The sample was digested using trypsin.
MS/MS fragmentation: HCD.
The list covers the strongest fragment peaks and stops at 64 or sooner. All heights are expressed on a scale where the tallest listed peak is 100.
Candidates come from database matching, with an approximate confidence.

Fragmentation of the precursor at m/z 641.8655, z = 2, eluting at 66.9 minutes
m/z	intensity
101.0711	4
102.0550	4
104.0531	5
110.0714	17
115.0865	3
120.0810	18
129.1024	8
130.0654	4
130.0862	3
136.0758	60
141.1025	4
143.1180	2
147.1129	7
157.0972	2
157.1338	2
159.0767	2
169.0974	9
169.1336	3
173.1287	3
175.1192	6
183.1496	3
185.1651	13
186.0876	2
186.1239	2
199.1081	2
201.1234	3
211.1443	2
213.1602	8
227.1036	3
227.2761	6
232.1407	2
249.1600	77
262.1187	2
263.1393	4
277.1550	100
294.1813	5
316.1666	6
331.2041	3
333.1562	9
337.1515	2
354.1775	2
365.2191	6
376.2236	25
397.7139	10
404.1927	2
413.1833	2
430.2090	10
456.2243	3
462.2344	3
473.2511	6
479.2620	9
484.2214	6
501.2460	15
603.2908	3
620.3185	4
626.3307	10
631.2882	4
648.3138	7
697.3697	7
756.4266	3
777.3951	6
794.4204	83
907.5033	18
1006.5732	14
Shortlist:
- YLVIPAFNAFK, 50%
- YLVLPAFNAFK, 50%
The I/L forms fit the peaks equally well.
Neutral mass: 1281.716 Da
Matched peaks (first sequence): 277.1550 is b2; 794.4204 is y7; 249.1600 is a2; 136.0758 is Imm-Y; 376.2236 is b3; 907.5033 is y8; 120.0810 is Imm-F; 501.2460 is PAFNA internal; 1006.5732 is y9; 185.1651 is LV-CO internal; 397.7139 is y7(2+); 430.2090 is PAFN internal; 626.3307 is y5; 479.2620 is y4; 169.0974 is PA internal; 333.1562 is AFN internal; 129.1024 is y1-H2O; 213.1602 is LV internal; 648.3138 is PAFNAF internal; 697.3697 is y6; 147.1129 is y1; 777.3951 is y7-NH3; 365.2191 is y3; 316.1666 is PAF internal; 294.1813 is y2; 141.1025 is PA-CO internal; 130.0862 is y1-NH3; 462.2344 is y4-NH3; 183.1496 is IP-CO internal; 211.1443 is IP internal; 186.0876 is NA internal; 404.1927 is AFNA internal; 262.1187 is FN internal